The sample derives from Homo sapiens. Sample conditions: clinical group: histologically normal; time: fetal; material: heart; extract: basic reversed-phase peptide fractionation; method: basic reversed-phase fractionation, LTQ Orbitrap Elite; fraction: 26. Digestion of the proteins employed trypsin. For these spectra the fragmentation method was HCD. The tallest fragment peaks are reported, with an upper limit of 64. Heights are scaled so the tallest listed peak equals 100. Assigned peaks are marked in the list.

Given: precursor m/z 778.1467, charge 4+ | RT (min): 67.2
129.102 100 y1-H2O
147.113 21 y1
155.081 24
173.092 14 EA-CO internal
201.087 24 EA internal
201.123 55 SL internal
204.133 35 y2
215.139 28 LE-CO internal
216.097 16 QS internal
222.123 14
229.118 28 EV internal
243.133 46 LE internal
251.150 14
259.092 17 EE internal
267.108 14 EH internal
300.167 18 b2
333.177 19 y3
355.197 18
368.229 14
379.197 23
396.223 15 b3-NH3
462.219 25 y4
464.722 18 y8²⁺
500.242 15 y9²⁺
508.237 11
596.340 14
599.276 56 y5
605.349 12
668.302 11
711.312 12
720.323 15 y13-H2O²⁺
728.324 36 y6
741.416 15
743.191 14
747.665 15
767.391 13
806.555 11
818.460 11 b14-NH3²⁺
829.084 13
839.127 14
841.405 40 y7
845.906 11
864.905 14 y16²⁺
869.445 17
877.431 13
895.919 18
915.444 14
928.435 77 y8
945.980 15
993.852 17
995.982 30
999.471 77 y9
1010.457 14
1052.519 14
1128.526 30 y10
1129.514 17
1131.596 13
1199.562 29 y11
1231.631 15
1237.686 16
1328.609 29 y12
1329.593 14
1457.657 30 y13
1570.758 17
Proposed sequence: [+43.0058]-KQLEVEKLELQSALEEAEASLEHEEGK
Confidence: 0.99
Modifications: carbamylation on the N-terminus; Chemical formula: C132H217N35O51; Matched intensity: 65%; Bond coverage: 15 of 26; Source protein: Myosin-6 (MYH6, P13533); Residues: 1533-1559; Neutral mass: 3108.558 Da